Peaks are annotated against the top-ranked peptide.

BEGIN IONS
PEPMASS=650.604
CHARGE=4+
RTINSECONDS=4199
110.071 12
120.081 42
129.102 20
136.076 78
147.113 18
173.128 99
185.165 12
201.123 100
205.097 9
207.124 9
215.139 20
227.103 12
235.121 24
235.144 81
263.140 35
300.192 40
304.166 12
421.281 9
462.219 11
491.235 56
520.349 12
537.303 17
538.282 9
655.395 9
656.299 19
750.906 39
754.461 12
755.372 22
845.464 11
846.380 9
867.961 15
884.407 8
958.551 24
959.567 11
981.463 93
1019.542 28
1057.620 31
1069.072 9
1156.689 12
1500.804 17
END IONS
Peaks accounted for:
y1+: 147.113
y4+: 462.219
y6+: 656.299
y7+: 755.372
y8+: 884.407
y9+: 981.463
y9++: 491.235
y14+: 1500.804
y14++: 750.906
y16++: 867.961
y19++: 1019.542
y20++: 1069.072
b2+: 201.123
b3+: 300.192
y1-H2O+: 129.102
a2+: 173.128
int GF: 205.097
int PH-CO: 207.124
int PE: 227.103
int PH: 235.121
int VY-CO: 235.144
int VY: 263.140
int VGF: 304.166
int PPIL: 421.281
int PPILV: 520.349
int PHPPIL: 655.395
imm. H: 110.071
imm. F: 120.081
imm. Y: 136.076
Putative peptide: SLVYVGFVPHPPILVPEVGHGEEK
Assignment confidence: very strong
Monoisotopic mass: 2598.3846 Da | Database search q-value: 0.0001 | Observed mass: 2598.387 Da | Order not fixed by the main ion series: S1-L2, G6-V8, P9-H10, P11-V15, G19-H20, G21-E23

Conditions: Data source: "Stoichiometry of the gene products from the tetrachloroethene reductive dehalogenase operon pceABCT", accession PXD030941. The sample originates from Dehalobacter restrictus. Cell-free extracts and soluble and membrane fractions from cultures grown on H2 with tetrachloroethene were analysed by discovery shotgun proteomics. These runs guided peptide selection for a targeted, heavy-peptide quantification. For digestion, trypsin was used. MS instrument: Orbitrap Exploris 480 | fragmentation: HCD.